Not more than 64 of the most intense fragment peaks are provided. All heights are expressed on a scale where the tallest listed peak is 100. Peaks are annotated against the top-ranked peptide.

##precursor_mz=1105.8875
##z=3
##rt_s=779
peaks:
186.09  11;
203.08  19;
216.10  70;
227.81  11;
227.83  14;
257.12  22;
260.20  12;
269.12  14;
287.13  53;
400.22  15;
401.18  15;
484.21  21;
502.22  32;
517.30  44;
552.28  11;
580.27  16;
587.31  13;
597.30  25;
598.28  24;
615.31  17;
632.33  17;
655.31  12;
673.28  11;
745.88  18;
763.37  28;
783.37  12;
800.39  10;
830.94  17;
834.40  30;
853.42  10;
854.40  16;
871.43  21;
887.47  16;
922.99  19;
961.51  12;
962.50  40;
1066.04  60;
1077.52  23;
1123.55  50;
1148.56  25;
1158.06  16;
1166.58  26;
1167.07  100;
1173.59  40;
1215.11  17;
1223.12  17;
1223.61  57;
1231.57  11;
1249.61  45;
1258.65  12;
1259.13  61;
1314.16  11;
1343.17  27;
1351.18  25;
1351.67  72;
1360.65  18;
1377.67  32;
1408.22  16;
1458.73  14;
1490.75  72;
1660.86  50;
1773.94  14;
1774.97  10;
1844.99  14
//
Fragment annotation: y2 +LK 260.20 | y4 +EQ 517.30 | y5 +D 632.33 | y6 +M 763.37 | y7 +A 834.40 | y8 +K 962.50 | y9 +D 1077.52 | y10 +A 1148.56 | y11 +T 1249.61 | y12 +Q 1377.67 | y13 +L 1490.75 | y13++ 745.88 | y15 +GI 1660.86 | y15++ 830.94 | y16 +L 1773.94 | y16++ 887.47 | y17 +A 1844.99 | y17++ 922.99 | y20++ +GND 1066.04 | y22++ +SN 1166.58 | y23++ +I 1223.12 | y24++ +A 1258.65 | y26++ +GQ 1351.18 | b2 +SQ 216.10 | b3 +A 287.13 | b4 +N 401.18 | b5 +T 502.22 | b6 +L 615.31 | b8 +GQ 800.39 | b9 +A 871.43 | y12-NH3 1360.65 | y22-NH3++ 1158.06 | y25-NH3++ 1314.16 | b3-H2O 269.12 | b5-H2O 484.21 | b6-H2O 597.30 | b6-NH3 598.28 | b7-NH3 655.31 | b8-NH3 783.37 | b9-H2O 853.42 | b9-NH3 854.40 | internal AN 186.09 | internal AM 203.08 | internal GQA 257.12 | internal ANTL 400.22 | y26++ iso1 1351.67
ID: SQANTLGQAISNGNDALGILQTADKAMDEQLK
Confidence: medium, 70%
Next best: SQANTLGQAISNGNDAIGILQTADKAMDEQLK [very low, 25%]
I/L variants: identical fragment masses.
Neutral mass: 3314.641 Da

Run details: Peptides were produced with trypsin as the protease. The instrument was Orbitrap Exploris 240.